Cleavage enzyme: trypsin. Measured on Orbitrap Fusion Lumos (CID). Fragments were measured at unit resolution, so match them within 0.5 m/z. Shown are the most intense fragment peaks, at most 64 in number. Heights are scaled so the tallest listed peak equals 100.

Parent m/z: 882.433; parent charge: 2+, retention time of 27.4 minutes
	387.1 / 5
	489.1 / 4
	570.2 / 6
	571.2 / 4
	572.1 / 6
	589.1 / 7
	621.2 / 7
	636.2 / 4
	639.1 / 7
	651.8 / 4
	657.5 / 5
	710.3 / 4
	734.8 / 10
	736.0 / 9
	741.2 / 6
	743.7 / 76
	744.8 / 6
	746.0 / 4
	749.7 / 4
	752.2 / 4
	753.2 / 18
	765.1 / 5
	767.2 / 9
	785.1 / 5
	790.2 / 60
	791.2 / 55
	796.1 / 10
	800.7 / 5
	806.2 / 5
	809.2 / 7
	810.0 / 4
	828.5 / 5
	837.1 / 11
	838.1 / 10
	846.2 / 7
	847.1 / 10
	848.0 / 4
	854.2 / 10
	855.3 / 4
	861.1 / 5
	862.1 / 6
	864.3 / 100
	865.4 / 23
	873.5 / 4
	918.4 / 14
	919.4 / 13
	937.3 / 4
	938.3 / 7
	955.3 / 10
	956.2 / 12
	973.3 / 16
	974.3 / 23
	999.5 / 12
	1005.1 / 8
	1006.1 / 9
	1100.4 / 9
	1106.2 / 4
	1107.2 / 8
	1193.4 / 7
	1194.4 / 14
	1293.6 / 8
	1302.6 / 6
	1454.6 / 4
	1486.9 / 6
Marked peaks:
a6: 636.2
y11²⁺: 651.8
y13-H2O²⁺: 734.8
y13²⁺: 743.7
b7: 765.1
b8: 862.1
precursor-H2O²⁺: 873.5
y8: 999.5
b10 or y9: 1100.4
y11: 1302.6
b13: 1454.6
Plausible peptides:
- YNPSSDTPTHQILYK, probability 0.99
Formula: C79H118N20O26; Monoisotopic mass: 1762.8526 Da; Share of listed intensity explained: 18%; Residues whose order the peaks leave open: Y1-N2, P3-S4, S5-T7, T9-L13, Y14-K15